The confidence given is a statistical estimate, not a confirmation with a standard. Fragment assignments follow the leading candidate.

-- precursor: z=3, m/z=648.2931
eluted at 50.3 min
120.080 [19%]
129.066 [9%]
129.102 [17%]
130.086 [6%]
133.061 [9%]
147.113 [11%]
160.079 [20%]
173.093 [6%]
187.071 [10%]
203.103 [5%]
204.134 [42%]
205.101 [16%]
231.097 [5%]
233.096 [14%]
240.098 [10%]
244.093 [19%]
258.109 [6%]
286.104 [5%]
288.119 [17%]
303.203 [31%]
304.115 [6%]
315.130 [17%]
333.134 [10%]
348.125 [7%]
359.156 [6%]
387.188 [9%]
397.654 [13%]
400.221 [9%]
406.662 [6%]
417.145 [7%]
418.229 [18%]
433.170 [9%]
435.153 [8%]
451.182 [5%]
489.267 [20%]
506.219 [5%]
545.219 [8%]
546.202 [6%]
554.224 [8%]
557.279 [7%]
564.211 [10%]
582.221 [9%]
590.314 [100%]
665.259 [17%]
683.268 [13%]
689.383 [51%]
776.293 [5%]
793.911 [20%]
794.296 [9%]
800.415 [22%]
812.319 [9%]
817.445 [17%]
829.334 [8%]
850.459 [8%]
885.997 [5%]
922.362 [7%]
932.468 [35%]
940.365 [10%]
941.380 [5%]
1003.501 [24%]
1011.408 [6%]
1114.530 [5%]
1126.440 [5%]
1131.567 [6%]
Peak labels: 147.113 is y1, 204.134 is y2, 303.203 is y3, 418.229 is y4, 489.267 is y5, 590.314 is y6, 689.383 is y7, 817.445 is y8, 932.468 is y9, 1003.501 is y10, 1131.567 is y11, 233.096 is b2, 348.125 is b3, 435.153 is b4, 582.221 is b5, 683.268 is b6, 812.319 is b7, 940.365 is b8, 1011.408 is b9, 1126.440 is b10, 129.102 is y1-H2O, 130.086 is y1-NH3, 400.221 is y4-H2O, 800.415 is y8-NH3, 1114.530 is y11-NH3, 557.279 is y11-H2O++, 417.145 is b4-H2O, 564.211 is b5-H2O, 665.259 is b6-H2O, 794.296 is b7-H2O, 922.362 is b8-H2O, 205.101 is a2, 554.224 is a5, 173.093 is int. TA, 187.071 is int. AD, 203.103 is int. TE-CO, 231.097 is int. TE, 240.098 is int. EQ-H2O, 244.093 is int. DQ, 258.109 is int. EQ, 286.104 is int. TDS-H2O, 288.119 is int. TAD, 304.115 is int. TDS, 315.130 is int. QAD, 359.156 is int. TEQ, 387.188 is int. VTAD, 451.182 is int. TDSF, 120.080 is F immonium
Best match: MTDSFTEQADQVTADVGK
Estimated probability: 99%
Alternative assignments: none found
Mods: none
Monoisotopic mass: 1941.8626 Da
Precursor mass error: -2.6 ppm
Share of listed intensity explained: 83%
Bond coverage: 16 of 17
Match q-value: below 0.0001
Protein match: Dihydropteridine reductase (Qdpr, Q8BVI4)
Location: 53-70
Stretches of unproven order: M1-T2

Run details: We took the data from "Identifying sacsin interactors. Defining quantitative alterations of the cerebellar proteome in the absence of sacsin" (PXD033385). The study's record names Homo sapiens and Mus musculus. Sample details: strain: C57BL/6; material: cerebellum; genotype: wild type; extract: whole tissue lysate (8 M urea); method: Orbitrap Exploris 480. Peptides were generated by digestion with trypsin. The method of fragmentation was HCD.